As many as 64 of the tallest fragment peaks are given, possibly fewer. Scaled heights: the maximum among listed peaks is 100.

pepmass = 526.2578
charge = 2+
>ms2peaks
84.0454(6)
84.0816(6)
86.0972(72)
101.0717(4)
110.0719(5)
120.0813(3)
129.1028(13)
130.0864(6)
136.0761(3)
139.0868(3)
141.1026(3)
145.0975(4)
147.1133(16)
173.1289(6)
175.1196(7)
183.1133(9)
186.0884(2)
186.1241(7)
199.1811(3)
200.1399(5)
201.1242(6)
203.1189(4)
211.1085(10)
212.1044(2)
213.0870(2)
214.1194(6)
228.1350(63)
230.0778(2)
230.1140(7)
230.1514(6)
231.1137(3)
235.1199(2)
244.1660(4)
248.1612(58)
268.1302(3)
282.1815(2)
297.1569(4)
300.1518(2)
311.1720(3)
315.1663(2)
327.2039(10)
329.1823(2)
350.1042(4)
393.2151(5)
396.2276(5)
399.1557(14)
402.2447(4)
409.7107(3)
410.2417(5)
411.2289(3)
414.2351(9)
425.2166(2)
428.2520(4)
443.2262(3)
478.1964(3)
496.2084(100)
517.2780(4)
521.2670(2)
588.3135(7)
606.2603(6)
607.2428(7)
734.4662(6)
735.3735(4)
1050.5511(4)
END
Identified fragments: 147.1133 is y1, 248.1612 is y2, 399.1557 is y3, 496.2084 is y4, 228.1350 is b2, 327.2039 is b3, 428.2520 is b4, 129.1028 is y1-H2O, 130.0864 is y1-NH3, 230.1514 is y2-H2O, 478.1964 is y4-H2O, 606.2603 is y5-H2O, 607.2428 is y5-NH3, 211.1085 is b2-NH3, 410.2417 is b4-H2O, 411.2289 is b4-NH3, 200.1399 is a2, 173.1289 is internal VT-CO, 183.1133 is internal VT-H2O, 186.1241 is internal NV-CO, 201.1242 is internal VT, 212.1044 is internal TQ-H2O, 214.1194 is internal NV, 230.1140 is internal TQ, 297.1569 is internal NVT-H2O, 311.1720 is internal VTQ-H2O, 315.1663 is internal NVT, 329.1823 is internal VTQ, 350.1042 is internal PC[Trioxidation]T, 443.2262 is internal NVTQ, 84.0454 is immonium Q-NH3, 84.0816 is immonium K-NH3, 86.0972 is immonium L/I, 101.0717 is immonium Q
Call: INVTQPC[Trioxidation]TK
Match confidence: fairly confident
PTMs: trioxidation on C7
Chemical formula: C42H74N12O17S
Theoretical neutral mass: 1050.5016 Da
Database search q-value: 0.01
Species: Sordaria macrospora
Measured neutral mass: 1050.501 Da

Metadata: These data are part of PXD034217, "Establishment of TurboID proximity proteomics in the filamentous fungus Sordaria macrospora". The sample under study is from Sordaria macrospora. Cleavage enzyme: trypsin. Note that the instrument was Q Exactive HF. The software merged each recognised isotope cluster into one peak at charge 1.